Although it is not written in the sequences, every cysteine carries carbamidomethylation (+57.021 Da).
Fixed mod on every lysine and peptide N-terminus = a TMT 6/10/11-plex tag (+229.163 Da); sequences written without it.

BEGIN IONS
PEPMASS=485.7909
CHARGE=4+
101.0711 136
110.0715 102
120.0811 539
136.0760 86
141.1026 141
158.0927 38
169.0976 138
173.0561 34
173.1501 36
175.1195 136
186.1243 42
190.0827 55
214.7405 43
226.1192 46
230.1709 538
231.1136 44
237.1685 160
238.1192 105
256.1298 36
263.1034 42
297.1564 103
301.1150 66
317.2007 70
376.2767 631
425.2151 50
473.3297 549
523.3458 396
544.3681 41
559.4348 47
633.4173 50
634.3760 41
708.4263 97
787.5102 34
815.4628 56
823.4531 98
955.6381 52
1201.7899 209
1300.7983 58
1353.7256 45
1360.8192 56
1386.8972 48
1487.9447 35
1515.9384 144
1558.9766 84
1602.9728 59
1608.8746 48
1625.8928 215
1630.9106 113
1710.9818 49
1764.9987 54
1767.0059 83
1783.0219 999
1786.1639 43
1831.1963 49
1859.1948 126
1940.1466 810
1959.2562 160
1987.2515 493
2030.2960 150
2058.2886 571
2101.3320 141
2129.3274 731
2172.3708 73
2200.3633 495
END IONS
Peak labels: 175.1195: y1 +R; 425.2151: y3 +SY; 1353.7256: y9; 787.5102: b3 +KAE; 1386.8972: b6 +EKL; 1515.9384: b7 +E; 1602.9728: b8 +S; 158.0927: y1-NH3; 559.4348: a1; 1487.9447: a7; 1940.1466: parent; 136.0760: Imm-Y; 230.1709: intact tag
Best hit: KAEEKLESYR (confidence 90%)
Modifications: only the fixed ones
Theoretical neutral mass: 1939.1347 Da
Matched intensity: 19%
Residues the ladder does not order: A2-E3, E4-L6

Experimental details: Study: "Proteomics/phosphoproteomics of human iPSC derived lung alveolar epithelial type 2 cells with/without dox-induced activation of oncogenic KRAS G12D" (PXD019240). Species sampled: Homo sapiens. Sample details: strain: iPSC line with NKX2-1 GFP and SFTPC tdTomato reporters; material: iPSC-derived alveolar epithelial type 2 cells; genotype: doxycycline-inducible KRAS G12D in AAVS1; extract: whole proteome; tmt mix: doxycycline vs vehicle. The protease here was trypsin. The experiment used Q Exactive HF-X as its mass spectrometer. Where isotope peaks gave a fragment's charge, it was converted to its singly charged m/z.